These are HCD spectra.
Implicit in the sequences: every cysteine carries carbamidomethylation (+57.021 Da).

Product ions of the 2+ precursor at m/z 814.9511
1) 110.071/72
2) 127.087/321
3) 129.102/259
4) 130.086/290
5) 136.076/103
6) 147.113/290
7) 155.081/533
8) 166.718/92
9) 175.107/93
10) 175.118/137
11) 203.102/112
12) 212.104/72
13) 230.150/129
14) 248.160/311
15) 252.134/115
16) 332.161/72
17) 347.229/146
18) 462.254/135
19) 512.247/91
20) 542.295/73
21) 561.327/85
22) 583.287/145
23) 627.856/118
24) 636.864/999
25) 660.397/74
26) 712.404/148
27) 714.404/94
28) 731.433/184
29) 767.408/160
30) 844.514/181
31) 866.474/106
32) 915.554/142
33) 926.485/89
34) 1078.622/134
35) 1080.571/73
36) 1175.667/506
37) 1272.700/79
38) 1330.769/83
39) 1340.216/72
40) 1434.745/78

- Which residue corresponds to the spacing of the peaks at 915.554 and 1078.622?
  Subtraction gives 163.068, which matches the residue mass of tyrosine (Y) (163.063).

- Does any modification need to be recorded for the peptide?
  No modification to report.

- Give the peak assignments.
  m/z 147.11: y1+
m/z 248.16: y2+
m/z 347.23: y3+
m/z 462.25: y4+
m/z 561.33: y5+
m/z 660.40: y6+
m/z 731.43: y7+
m/z 844.51: y8+
m/z 915.55: y9+
m/z 1078.62: y10+
m/z 1175.67: y11+
m/z 1272.70: y12+
m/z 636.86: y12++
m/z 203.10: b2+
m/z 129.10: y1-H2O+
m/z 130.09: y1-NH3+
m/z 230.15: y2-H2O+
m/z 714.40: y7-NH3+
m/z 627.86: y12-H2O++
m/z 175.11: a2+
m/z 127.09: internal PG-CO
m/z 155.08: internal PG
m/z 252.13: internal PGP
m/z 332.16: internal PYA
m/z 512.25: internal PGPPY
m/z 542.30: internal PPYAL
m/z 583.29: internal PGPPYA
m/z 136.08: Imm-Y

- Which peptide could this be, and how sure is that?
  1) TTPGPPYALAVVDVTK | almost certain

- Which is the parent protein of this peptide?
  Titin (TTN, Q8WZ42), residues 15109 to 15124.

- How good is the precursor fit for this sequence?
  The expected m/z is 814.9483, making the error +3.4 ppm.

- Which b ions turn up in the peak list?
  b2.